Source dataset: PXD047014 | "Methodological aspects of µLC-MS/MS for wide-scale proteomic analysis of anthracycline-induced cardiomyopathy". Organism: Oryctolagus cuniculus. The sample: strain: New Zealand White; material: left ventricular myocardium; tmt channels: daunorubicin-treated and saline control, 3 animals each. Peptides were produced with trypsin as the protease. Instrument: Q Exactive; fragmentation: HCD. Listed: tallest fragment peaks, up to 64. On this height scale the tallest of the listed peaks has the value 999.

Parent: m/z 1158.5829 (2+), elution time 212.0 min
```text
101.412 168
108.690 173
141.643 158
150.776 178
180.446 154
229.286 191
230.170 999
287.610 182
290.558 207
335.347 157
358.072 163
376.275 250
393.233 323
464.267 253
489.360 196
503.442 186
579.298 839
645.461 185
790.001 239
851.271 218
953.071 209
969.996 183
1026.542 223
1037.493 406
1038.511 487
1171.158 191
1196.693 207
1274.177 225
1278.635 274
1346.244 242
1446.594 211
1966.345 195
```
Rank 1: [TMT6plex]-YADLTEDQLPSC[Methylthio]ESLK[TMT6plex] (0.90)
Monoisotopic mass: 2315.1431 Da
Error: +3.5 ppm
Explained intensity: 48%
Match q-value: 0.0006
Organism: Oryctolagus cuniculus
Peak annotations:
230.170 → whole tag
376.275 → y1
393.233 → b1
464.267 → b2
489.360 → y2
579.298 → b3
1037.493 → b7
1038.511 → y7
1278.635 → b9